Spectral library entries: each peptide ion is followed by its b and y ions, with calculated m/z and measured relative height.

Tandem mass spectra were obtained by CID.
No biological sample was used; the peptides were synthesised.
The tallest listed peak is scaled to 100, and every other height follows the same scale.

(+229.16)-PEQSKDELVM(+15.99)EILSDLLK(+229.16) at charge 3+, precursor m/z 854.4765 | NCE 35
	359.239/1 = y4++
	376.276/95 = y1+
	400.229/3 = b5++
	456.266/6 = b2+
	457.743/10 = b6++
	459.297/1 = y6++
	489.360/84 = y2+
	515.839/1 = y7++
	522.264/7 = b7++
	578.806/4 = b8++
	580.360/5 = y8++
	584.324/4 = b3+
	602.444/39 = y3+
	628.340/16 = b9++
	653.878/2 = y9++
	671.356/13 = b4+
	701.858/20 = b10++
	703.412/8 = y10++
	717.471/50 = y4+
	766.379/44 = b11++
	799.451/21 = b5+
	804.503/100 = y5+
	822.921/64 = b12++
	824.476/33 = y12++
	879.463/48 = b13++
	881.989/7 = y13++
	914.478/19 = b6+
	917.587/50 = y6+
	922.979/45 = b14++
	946.037/3 = y14++
	980.493/68 = b15++
	989.553/3 = y15++
	1030.671/13 = y7+
	1037.035/95 = b16++
	1043.521/12 = b7+
	1053.582/3 = y16++
	1093.577/97 = b17++
	1156.605/8 = b8+
	1159.714/13 = y8+
	1255.673/13 = b9+
	1306.749/7 = y9+
	1402.708/2 = b10+
	1405.817/5 = y10+
	1518.901/1 = y11+
	1531.751/1 = b11+

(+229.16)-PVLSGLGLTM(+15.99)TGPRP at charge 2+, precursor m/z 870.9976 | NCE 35
	426.246/100 = y4+
	539.375/100 = b3+
	626.407/50 = b4+
	796.513/100 = b6+
	813.466/50 = b14++
	853.534/50 = b7+
	945.482/50 = y9+
	1202.620/50 = y12+
	1315.704/50 = y13+

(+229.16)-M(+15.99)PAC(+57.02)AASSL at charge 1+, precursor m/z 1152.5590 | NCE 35
	377.203/18 = y4+
	545.295/6 = b3+
	608.271/2 = y6+
	705.326/15 = b4+
	776.361/100 = y8+
	847.400/45 = b6+
	934.432/42 = b7+
	1021.464/40 = b8+